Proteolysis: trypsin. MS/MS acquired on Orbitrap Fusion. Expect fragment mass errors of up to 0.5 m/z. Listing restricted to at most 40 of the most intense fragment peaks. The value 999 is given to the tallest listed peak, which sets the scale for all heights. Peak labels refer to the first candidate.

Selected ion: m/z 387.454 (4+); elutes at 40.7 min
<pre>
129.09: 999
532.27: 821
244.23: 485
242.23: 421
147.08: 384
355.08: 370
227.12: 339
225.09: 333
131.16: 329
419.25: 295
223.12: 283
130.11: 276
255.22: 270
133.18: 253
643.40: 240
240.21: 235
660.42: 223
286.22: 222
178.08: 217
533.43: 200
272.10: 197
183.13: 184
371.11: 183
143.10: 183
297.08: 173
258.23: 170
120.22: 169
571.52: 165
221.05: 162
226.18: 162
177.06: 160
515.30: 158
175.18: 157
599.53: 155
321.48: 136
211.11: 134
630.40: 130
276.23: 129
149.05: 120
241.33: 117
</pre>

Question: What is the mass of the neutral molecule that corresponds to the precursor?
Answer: First m/z − 1.00728, then × 4: 1545.787 Da.

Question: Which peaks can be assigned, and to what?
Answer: 129.09 is y1-H2O, 532.27 is y9^2+, 147.08 is y1, 419.25 is y7^2+, 643.40 is b12^2+, 272.10 is b3-H2O, 143.10 is b2, 120.22 is imm F

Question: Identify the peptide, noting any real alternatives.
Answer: AAFPPPEQKTAFDK
P(correct): 0.99